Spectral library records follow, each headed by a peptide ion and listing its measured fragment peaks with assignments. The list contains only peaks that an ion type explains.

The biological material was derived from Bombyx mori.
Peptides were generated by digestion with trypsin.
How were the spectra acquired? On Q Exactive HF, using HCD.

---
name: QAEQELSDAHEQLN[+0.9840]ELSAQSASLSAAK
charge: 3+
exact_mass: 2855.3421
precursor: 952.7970
msms:
  1377.696: 513  # y14
  1262.675: 225  # y13
  1200.596: 192  # y23(2+)
  1136.068: 244  # y22(2+)
  1133.625: 426  # y12
  1105.516: 191  # b20(2+)
  1079.525: 334  # y21(2+)
  1020.539: 666  # y11
  954.430: 301  # b9-H2O
  946.792: 999  # p-H2O(3+)
  933.509: 356  # y10
  910.404: 184  # b16-NH3(2+)
  883.386: 176  # b8-H2O
  862.470: 287  # y9
  853.870: 181  # b15-NH3(2+)
  734.409: 464  # y8
  674.795: 235  # b12-H2O(2+)
  647.374: 223  # y7
  576.338: 242  # y6
  569.222: 327  # b5-NH3
  440.179: 187  # b4-NH3
  376.221: 289  # y4
  329.147: 393  # b3
  312.120: 242  # b3-NH3
  200.104: 460  # b2
  183.077: 281  # b2-NH3
  182.093: 189  # b2-H2O
  172.109: 425  # a2
  147.113: 308  # y1
  130.087: 188  # y1-NH3
  129.103: 640  # y1-H2O
Probability: 95%